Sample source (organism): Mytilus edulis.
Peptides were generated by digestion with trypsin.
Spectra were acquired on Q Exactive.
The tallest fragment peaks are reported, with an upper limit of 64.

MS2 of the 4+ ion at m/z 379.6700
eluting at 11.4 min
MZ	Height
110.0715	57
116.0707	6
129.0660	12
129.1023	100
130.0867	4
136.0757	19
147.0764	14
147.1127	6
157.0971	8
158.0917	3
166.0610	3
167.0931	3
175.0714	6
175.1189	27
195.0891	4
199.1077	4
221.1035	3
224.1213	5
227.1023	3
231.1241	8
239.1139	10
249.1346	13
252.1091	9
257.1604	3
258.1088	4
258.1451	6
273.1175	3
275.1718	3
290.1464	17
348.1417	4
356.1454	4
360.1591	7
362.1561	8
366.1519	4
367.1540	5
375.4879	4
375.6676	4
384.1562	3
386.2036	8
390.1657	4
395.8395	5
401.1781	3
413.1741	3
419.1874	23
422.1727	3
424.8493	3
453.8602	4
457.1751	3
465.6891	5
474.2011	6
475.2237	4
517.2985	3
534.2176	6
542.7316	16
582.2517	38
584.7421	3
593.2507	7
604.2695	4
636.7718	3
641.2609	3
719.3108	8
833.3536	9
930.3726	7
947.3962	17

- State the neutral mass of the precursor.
  1514.651 Da; that is (m/z − 1.00728) times 4.

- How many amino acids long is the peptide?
  It contains 13 residues.

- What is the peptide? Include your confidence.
  GVSSTHNNHYEDR
ID confidence: 0.99
Other candidates: none

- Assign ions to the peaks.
    175.1189 y1
  290.1464 y2
  419.1874 y3
  582.2517 y4
  719.3108 y5
  360.1591 y5^2
  833.3536 y6
  947.3962 y7
  474.2011 y7^2
  542.7316 y8^2
  362.1561 y8^3
  593.2507 y9^2
  395.8395 y9^3
  636.7718 y10^2
  424.8493 y10^3
  453.8602 y11^3
  157.0971 b2
  158.0917 y1-NH3
  273.1175 y2-NH3
  401.1781 y3-H2O
  930.3726 y7-NH3
  465.6891 y7-NH3^2
  534.2176 y8-NH3^2
  584.7421 y9-NH3^2
  129.1023 a2
  147.0764 internal SS-CO
  175.0714 internal SS
  221.1035 internal TH-H2O
  239.1139 internal TH
  252.1091 internal HN
  366.1519 internal HNN
  110.0715 imm(H)
  136.0757 imm(Y)

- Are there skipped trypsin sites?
  Missed cleavages: none.